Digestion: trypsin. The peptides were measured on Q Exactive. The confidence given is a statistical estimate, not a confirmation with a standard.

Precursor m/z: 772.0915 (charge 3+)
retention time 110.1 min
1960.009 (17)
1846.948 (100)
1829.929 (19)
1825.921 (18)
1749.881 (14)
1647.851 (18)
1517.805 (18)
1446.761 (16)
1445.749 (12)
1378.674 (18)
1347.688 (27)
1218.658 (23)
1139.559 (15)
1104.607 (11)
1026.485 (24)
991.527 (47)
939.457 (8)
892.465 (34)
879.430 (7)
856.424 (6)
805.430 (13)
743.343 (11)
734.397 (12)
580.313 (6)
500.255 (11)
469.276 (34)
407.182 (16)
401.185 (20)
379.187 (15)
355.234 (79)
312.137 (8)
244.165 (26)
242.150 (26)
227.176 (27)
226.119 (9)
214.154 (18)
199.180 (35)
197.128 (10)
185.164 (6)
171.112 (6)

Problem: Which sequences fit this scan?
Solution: LLQLPTMAVENIVSAHQPQPK (confident, 99%)

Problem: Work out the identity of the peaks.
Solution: 171.112 is int. AV, 199.180 is a2, 214.154 is int. LQ-CO, 226.119 is int. QP, 227.176 is b2, 242.150 is int. LQ, 244.165 is y2, 355.234 is b3, 401.185 is int. PTMA, 469.276 is y4, 500.255 is int. PTMAV, 580.313 is y5-NH3, 734.397 is y6, 805.430 is y7, 892.465 is y8, 991.527 is y9, 1104.607 is y10, 1218.658 is y11, 1347.688 is y12, 1446.761 is y13, 1517.805 is y14, 1749.881 is y16, 1829.929 is y17-NH3, 1846.948 is y17, 1960.009 is y18

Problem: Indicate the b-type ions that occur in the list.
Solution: b2 and b3.

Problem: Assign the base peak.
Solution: m/z 1846.948 is due to y17, that is, the last 17 residues (PTMAVENIVSAHQPQPK), charge 1+.

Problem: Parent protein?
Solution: Ubiquitin-associated protein 2 (Ubap2, A0A0G2JYI7), residues 499 to 519.